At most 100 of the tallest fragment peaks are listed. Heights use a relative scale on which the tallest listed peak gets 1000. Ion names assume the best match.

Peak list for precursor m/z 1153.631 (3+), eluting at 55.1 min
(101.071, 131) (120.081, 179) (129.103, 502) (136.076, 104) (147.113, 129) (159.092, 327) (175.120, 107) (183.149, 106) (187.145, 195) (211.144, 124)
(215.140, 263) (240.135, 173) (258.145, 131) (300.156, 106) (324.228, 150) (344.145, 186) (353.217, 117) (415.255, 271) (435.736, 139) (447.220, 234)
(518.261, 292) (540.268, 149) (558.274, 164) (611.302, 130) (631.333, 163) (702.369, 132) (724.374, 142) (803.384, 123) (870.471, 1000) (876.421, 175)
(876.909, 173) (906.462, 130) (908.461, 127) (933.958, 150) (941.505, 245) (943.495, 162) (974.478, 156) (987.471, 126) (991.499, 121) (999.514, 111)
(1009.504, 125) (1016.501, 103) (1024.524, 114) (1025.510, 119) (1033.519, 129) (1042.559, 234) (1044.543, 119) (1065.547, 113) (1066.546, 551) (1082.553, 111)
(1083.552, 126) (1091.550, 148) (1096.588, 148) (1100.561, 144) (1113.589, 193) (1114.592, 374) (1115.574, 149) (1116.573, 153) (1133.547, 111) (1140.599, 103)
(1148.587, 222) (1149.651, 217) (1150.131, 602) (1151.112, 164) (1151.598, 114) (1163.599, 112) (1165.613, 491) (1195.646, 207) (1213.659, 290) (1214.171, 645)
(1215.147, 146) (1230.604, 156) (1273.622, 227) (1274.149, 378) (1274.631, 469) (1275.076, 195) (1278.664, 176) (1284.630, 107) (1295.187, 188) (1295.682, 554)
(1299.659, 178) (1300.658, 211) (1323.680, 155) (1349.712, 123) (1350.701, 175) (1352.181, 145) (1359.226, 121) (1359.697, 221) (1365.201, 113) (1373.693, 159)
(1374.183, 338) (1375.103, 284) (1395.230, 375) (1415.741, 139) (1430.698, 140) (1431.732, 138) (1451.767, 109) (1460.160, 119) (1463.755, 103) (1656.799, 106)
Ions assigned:
| m/z | ion |
|---|---|
| 147.113 | y1 |
| 1149.651 | y21++ |
| 1213.659 | y23++ |
| 1295.187 | y24++ |
| 1359.226 | y25++ |
| 1044.543 | y29+++ |
| 215.140 | b2 |
| 558.274 | b5 |
| 870.471 | b8 |
| 1033.519 | b9 |
| 129.103 | y1-H2O |
| 1042.559 | y19-H2O++ |
| 1350.701 | y25-NH3++ |
| 540.268 | b5-H2O |
| 724.374 | b7-H2O |
| 1016.501 | b9-NH3 |
| 187.145 | a2 |
| 101.071 | imm. Q |
| 120.081 | imm. F |
| 136.076 | imm. Y |
| 1214.171 | y23++ 13C |
| 1295.682 | y24++ 13C |
Rank 1: TIIDDLAQYGAPVMLFSGGEPLVRQDLVELAK [tentative]
Neutral mass: 3457.871 Da

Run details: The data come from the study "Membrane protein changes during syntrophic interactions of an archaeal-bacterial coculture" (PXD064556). The study's record names Nitratidesulfovibrio vulgaris str. Hildenborough and Methanococcus maripaludis S2. Conditions of this sample: material: whole cells; medium: CCMA medium, anaerobic, 37 °C; time: stationary phase. Proteolysis was carried out with trypsin. Measured on Orbitrap Exploris 480 (HCD).